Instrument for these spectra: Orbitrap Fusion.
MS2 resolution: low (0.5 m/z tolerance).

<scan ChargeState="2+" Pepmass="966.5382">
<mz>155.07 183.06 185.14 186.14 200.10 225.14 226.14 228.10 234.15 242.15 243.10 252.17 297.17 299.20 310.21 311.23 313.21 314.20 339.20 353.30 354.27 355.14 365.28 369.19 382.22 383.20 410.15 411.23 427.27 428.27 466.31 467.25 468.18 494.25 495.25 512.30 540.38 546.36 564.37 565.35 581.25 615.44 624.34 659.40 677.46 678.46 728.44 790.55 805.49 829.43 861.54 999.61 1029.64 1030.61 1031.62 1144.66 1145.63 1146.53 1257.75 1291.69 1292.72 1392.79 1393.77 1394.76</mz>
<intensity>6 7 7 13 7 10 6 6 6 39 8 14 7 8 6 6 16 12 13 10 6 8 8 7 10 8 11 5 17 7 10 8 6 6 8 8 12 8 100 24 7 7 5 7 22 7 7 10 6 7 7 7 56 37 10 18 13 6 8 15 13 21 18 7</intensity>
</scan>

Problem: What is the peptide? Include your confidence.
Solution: LQANLTFDPAALLPGASPK(+8.01)
Confidence in the match: secure, 99%
Close rivals: n/a

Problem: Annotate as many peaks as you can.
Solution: y1 (155.07); b2-NH3 (225.14); y2-H2O (234.15); b2 (242.15); y2 (252.17); b3 (313.21); y3 (339.20); b4-NH3 or y4 (410.15); b4 (427.27); y5 (467.25); a5 (512.30); b5 (540.38); y6-H2O (546.36); y6 (564.37); y6 isotope (565.35); b6-NH3 (624.34); y7-H2O (659.40); y7 (677.46); y7 isotope (678.46); y8 (790.55); y9 (861.54); y11 (1029.64); y11 isotope (1030.61); y12 (1144.66); y12 isotope (1145.63); y13 (1291.69); y13 isotope (1292.72); y14 (1392.79); y14 isotope (1393.77)

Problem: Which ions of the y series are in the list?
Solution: y1, y2, y3, y5, y6, y7, y8, y9, y11, y12, y13 and y14.

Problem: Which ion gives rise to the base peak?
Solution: Ion y6 is the peak at m/z 564.37: the last 6 residues (PGASPK), charge 1+.

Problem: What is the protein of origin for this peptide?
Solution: CapZ-interacting protein (RCSD1, Q6JBY9), residues 89 to 107.